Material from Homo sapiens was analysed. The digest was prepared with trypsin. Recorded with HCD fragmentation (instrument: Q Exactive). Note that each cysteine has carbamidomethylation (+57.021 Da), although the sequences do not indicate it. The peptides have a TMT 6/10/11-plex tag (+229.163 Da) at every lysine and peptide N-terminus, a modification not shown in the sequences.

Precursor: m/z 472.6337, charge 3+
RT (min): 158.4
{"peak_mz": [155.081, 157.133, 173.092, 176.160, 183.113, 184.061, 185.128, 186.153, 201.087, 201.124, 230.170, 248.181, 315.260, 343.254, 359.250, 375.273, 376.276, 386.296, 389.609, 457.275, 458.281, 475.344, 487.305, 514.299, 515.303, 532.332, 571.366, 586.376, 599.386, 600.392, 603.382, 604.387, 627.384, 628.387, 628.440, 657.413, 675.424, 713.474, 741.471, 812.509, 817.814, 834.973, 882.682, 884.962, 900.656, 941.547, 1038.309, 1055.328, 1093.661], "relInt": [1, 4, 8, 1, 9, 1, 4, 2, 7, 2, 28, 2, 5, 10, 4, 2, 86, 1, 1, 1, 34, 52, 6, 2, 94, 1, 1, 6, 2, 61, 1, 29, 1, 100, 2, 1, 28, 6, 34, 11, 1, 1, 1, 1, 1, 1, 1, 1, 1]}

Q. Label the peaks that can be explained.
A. 376.276 y1 +K | 475.344 y2 +V | 604.387 y3 +E | 675.424 y4 +A | 343.254 b1 +L | 458.281 b2 +D | 515.303 b3 +G | 628.387 b4 +I | 741.471 b5 +I | 812.509 b6 +A | 941.547 b7 +E | 359.250 y1-NH3 | 586.376 y3-H2O | 657.413 y4-H2O | 315.260 a1 | 487.305 a3 | 600.392 a4 | 713.474 a5 | 157.133 internal-IA-CO | 173.092 internal-AE-CO | 185.128 internal-IA | 201.087 internal-AE | 230.170 cleaved tag

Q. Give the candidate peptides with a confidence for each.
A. LDGIIAEVK
How sure: high, 99%
Could also be: -

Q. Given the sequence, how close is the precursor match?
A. Computed m/z 472.6340, giving -0.6 ppm error.

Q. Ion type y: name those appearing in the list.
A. y1, y2, y3 and y4.

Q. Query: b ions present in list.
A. b1, b2, b3, b4, b5, b6 and b7.

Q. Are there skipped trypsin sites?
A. No site was missed.